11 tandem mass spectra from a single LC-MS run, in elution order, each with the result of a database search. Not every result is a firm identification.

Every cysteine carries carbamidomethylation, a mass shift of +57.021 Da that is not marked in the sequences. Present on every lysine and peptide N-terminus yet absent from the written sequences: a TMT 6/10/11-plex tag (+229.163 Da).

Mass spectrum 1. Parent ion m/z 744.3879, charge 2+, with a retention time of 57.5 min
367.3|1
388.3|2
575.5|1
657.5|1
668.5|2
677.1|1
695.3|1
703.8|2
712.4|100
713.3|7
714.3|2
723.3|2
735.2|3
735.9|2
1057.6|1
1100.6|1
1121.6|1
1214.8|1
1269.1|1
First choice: HMNM[+15.9949]VLENVR
Confidence: weak
Other possibilities: HM[+15.9949]NMVLENVR (very weak)
Species: Paratrimastix pyriformis
Assignments (top candidate): 712.4 [y6-17]; 713.3 [y6-17 M+1]; 388.3 [y3]; 367.3 [b1]; 1100.6 [b7]

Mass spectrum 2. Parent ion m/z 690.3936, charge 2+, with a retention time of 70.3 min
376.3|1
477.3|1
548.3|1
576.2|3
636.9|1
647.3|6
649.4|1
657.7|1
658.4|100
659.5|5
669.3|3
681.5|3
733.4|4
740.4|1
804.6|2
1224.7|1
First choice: SCVAPIM[+15.9949]K
Confidence: strong
Other possibilities: none found
Species: Paratrimastix pyriformis
Assignments: 647.3 [b4]; 733.4 [y4]; 576.2 [b3]; 681.5 [precursor-18^2+]; 804.6 [y5]; 376.3 [y1]; 477.3 [b2]; 548.3 [a3]

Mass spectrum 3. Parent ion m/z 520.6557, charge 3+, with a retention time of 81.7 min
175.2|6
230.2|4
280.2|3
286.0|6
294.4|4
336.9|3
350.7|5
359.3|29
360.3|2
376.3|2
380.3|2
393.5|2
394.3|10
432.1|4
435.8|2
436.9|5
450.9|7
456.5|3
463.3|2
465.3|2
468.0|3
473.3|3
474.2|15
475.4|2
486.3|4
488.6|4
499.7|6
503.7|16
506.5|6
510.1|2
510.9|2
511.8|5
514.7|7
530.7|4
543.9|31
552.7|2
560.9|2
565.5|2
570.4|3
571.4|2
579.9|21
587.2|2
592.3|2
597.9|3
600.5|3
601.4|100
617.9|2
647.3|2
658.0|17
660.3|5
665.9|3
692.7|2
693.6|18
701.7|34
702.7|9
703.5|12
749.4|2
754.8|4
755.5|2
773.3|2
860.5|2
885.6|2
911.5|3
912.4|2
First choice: KLSIADDIAR
Confidence: very strong
Other possibilities: none found
Species: Paratrimastix pyriformis
Assignments: 601.4 [b7^2+]; 543.9 [b6^2+]; 359.3 [y3]; 693.6 [b9^2+]; 658.0 [b8^2+]; 474.2 [y4]; 394.3 [b3^2+]; 175.2 [y1]; 660.3 [y6]; 486.3 [b5^2+]; 860.5 [y8]; 773.3 [y7]; 360.3 [y3 M+1]; 475.4 [y4 M+1]

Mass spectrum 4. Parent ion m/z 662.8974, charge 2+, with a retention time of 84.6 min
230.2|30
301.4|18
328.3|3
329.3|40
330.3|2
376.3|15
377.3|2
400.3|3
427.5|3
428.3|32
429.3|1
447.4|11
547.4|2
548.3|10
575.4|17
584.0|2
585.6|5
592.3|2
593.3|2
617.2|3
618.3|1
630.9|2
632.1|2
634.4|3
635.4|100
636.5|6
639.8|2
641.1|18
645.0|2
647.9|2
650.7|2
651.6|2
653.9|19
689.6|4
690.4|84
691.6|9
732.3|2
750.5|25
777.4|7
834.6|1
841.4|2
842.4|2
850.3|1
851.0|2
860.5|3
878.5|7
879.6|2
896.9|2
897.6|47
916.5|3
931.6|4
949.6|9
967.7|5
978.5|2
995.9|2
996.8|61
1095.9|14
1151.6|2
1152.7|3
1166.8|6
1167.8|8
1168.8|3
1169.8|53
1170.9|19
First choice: VVFDSTAK
Confidence: very strong
Other possibilities: none found
Species: Paratrimastix pyriformis
Assignments: 635.4 [y4]; 690.4 [b4]; 996.8 [y7]; 897.6 [y6]; 329.3 [b1]; 428.3 [b2]; 750.5 [y5]; 653.9 [precursor-18^2+]; 301.4 [a1]; 575.4 [b3]; 376.3 [y1]; 447.4 [y2]; 548.3 [y3]; 949.6 [b7]; 878.5 [b6]; 777.4 [b5]; 636.5 [y4 M+1]; 931.6 [b7-18]; 400.3 [a2]; 860.5 [b6-18]; 547.4 [a3]; 377.3 [y1 M+1]

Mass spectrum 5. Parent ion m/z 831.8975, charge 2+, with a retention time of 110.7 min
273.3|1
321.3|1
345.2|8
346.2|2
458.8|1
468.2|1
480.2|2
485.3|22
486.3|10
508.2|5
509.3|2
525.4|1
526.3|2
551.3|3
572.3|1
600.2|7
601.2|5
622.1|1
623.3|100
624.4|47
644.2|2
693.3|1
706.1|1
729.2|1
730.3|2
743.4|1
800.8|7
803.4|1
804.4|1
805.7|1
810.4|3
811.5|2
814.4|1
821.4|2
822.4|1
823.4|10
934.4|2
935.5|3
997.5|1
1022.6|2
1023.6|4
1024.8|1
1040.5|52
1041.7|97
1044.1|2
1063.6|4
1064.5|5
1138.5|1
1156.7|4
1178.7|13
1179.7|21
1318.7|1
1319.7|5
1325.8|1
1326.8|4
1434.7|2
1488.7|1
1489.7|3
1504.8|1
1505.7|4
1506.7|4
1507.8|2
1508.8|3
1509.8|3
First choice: DYDPTIEDFYR
Confidence: very strong
Other possibilities: none found
Species: Paratrimastix pyriformis
Assignments: 623.3 [b3]; 1040.5 [y8]; 624.4 [b3 M+1]; 485.3 [y3]; 1178.7 [b8]; 345.2 [b1]; 600.2 [y4]; 508.2 [b2]; 1063.6 [b7]; 1023.6 [y8-17]; 934.4 [b6]; 821.4 [b5]; 509.3 [b2 M+1]; 822.4 [b5 M+1]; 1488.7 [b10]

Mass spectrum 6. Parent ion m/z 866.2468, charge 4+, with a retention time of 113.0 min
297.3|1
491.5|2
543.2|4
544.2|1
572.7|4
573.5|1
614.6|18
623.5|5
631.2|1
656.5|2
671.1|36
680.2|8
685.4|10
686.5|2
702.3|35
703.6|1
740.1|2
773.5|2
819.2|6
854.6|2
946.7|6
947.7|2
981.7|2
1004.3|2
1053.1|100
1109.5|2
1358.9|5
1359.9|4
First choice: TGAILPAQYTLPDPSAPAEQPKPAAAAK
Confidence: strong
Other possibilities: none found
Species: Paratrimastix pyriformis
Assignments: 1053.1 [y17^2+ or b19-18^2+]; 702.3 [y17^3+]; 614.6 [b10-18^2+]; 685.4 [b5]; 680.2 [b11^2+]; 946.7 [y15^2+]; 819.2 [y12^2+]; 623.5 [b10^2+]; 1358.9 [b11]; 1359.9 [b11 M+1]; 686.5 [b5 M+1]; 981.7 [b8]

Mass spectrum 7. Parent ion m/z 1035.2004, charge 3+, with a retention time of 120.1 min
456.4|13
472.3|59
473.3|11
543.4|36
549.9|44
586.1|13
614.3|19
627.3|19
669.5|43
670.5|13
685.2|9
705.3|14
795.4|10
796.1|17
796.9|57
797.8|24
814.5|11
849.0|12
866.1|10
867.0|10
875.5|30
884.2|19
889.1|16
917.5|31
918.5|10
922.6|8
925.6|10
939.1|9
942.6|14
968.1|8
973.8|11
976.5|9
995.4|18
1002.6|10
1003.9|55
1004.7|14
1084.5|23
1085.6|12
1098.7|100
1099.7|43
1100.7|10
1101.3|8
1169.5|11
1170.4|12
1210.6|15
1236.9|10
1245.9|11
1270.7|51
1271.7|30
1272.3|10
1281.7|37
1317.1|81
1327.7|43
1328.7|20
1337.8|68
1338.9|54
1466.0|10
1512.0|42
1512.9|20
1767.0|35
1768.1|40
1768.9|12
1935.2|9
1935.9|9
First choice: LLGAPDQCWGPSPSAPAAPSTGAAAAPTVR
Confidence: strong
Other possibilities: none found
Species: Paratrimastix pyriformis
Assignments: 1098.7 [y12]; 1317.1 [b26^2+]; 1337.8 [y15]; 472.3 [y4]; 796.9 [y18^2+]; 1003.9 [b18^2+]; 1338.9 [y15 M+1]; 1270.7 [b9]; 549.9 [y12^2+]; 1099.7 [y12 M+1]; 669.5 [y15^2+]; 1327.7 [b10]; 1512.0 [b12]; 1768.1 [b15 M+1]; 543.4 [y5]; 1767.0 [b15]; 917.5 [y21^2+]; 1271.7 [b9 M+1]; 1084.5 [b8]; 1512.9 [b12 M+1]; 1328.7 [b10 M+1]; 884.2 [b15^2+]; 889.1 [y20^2+]; 1210.6 [b23^2+]; 705.3 [y16^2+]; 456.4 [b2]; 1085.6 [b8 M+1]; 1245.9 [b24^2+]; 473.3 [y4 M+1]; 1272.3 [b25-18^2+]; 795.4 [y9-18]; 1236.9 [b24-18^2+]; 1935.2 [b17]; 968.1 [b17^2+]

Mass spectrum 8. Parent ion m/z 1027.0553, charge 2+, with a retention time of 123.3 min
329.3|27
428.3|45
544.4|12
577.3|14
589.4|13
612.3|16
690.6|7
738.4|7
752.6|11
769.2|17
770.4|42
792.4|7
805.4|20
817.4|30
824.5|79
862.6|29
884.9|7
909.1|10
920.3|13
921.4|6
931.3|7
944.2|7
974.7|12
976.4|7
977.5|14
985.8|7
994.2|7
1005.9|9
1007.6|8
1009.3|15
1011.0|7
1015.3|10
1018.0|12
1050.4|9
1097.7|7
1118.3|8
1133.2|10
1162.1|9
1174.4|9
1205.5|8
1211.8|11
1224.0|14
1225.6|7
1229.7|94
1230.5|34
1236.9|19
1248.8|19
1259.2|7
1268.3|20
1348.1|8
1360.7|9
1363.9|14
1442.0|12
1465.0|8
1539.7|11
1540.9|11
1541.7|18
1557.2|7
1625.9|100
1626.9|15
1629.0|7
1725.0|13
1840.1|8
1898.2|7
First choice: FEAIDSQIQVMGEK
Confidence: strong
Other possibilities: none found
Species: Paratrimastix pyriformis
Assignments: 805.4 [b5]; 1248.8 [y9]; 577.3 [b3]; 1363.9 [y10]; 920.3 [y6]; 1018.0 [precursor-18^2+]; 544.4 [y3-18]; 1360.7 [b10]; 690.6 [b4]; 792.4 [y5]; 921.4 [y6 M+1]

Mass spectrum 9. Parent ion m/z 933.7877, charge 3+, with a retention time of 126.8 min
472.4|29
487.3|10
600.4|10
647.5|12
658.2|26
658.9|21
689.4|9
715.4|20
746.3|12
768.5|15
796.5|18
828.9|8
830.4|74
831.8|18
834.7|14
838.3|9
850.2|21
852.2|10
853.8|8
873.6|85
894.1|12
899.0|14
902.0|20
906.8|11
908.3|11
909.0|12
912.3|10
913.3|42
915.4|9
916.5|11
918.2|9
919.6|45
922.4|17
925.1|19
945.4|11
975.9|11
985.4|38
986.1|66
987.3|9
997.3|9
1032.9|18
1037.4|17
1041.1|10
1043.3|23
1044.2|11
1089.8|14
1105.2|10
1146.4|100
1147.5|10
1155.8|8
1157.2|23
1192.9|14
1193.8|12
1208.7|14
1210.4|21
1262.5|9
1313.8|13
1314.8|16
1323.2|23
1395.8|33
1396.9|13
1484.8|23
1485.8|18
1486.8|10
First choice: WAIDDDRVDFEATGETASLMATR
Confidence: very strong
Other possibilities: none found
Species: Paratrimastix pyriformis
Assignments: 873.6 [b13-18^2+]; 830.4 [b5]; 985.4 [y18^2+]; 1484.8 [y14]; 1043.3 [y19^2+]; 1157.2 [y21^2+]; 850.2 [y16^2+ or y8]; 902.0 [b14-18^2+]; 715.4 [b4]; 1485.8 [y14 M+1]; 831.8 [b12^2+]; 796.5 [b11^2+]; 1192.9 [y22^2+]; 1208.7 [y12]; 945.4 [b6]; 487.3 [b2]; 600.4 [b3]; 1105.2 [b18^2+]; 1262.5 [b21^2+]

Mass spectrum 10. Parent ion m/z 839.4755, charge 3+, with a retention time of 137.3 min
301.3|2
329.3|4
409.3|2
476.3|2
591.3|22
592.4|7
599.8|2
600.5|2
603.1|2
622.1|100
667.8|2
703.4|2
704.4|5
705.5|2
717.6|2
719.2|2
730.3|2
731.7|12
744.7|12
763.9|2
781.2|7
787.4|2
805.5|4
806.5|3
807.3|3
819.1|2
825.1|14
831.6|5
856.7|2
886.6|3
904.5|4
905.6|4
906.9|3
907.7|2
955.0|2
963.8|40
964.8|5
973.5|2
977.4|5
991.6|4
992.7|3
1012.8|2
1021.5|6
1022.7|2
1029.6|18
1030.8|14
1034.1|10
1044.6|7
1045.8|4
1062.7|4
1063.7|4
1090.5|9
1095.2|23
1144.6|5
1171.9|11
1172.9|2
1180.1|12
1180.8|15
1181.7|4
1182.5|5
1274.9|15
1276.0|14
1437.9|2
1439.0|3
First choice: VFDLTVSAPDGRPTPIGLIYR
Confidence: very strong
Other possibilities: none found
Species: Paratrimastix pyriformis
Assignments: 622.1 [y11^2+]; 963.8 [y18^2+]; 591.3 [b3]; 1029.6 [y9]; 1274.9 [b10]; 1030.8 [y9 M+1]; 1276.0 [b10 M+1]; 744.7 [b12^2+]; 1171.9 [b20^2+]; 1034.1 [b18^2+]; 1090.5 [b19^2+]; 592.4 [b3 M+1]; 1044.6 [b8-18]; 831.6 [y7]; 704.4 [b4]; 904.5 [b6]; 991.6 [b7]; 805.5 [b5]; 1045.8 [b8-18 M+1]; 1062.7 [b8]; 329.3 [b1]; 886.6 [b6-18]; 992.7 [b7 M+1]; 806.5 [b5 M+1]; 301.3 [a1]; 787.4 [b5-18]; 973.5 [b7-18]; 856.7 [y16^2+]; 476.3 [b2]; 705.5 [b4 M+1]

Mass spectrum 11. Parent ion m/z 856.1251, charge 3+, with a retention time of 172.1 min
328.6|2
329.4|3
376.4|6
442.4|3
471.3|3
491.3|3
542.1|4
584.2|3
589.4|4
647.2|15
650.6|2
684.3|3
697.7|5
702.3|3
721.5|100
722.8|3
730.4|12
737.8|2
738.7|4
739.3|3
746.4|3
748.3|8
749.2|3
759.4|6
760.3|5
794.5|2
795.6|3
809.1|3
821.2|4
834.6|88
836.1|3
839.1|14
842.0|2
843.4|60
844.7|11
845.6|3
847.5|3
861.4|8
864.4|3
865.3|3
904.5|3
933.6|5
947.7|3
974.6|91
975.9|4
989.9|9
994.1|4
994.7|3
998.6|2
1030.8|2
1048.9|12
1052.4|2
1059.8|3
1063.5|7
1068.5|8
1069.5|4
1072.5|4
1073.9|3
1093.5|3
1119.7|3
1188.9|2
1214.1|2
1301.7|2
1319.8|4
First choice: WFTTVGFPETVDVVGIM[+15.9949]IPGR
Confidence: strong
Other possibilities: none found
Species: Paratrimastix pyriformis
Assignments: 843.4 [y16-18^2+ or y16-17^2+]; 989.9 [b16^2+]; 1068.5 [b7]; 759.4 [y7]; 589.4 [y5]; 1069.5 [b7 M+1]; 1072.5 [y10]; 329.4 [y3]; 702.3 [y6]; 1119.7 [b18^2+]; 864.4 [b5]; 442.4 [y4]

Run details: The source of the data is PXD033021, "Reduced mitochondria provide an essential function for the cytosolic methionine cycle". Organism(s): Paratrimastix pyriformis. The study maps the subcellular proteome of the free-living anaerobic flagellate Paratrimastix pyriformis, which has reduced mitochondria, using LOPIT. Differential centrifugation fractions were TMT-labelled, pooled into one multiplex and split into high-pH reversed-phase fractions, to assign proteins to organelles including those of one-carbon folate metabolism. Sample conditions: material: cells; tmt channels: differential centrifugation subcellular fractions (LOPIT). The protein sample was treated with trypsin for digestion. Spectra were recorded on Orbitrap Fusion using CID fragmentation. The fragment scans are low resolution (about ±0.5 m/z).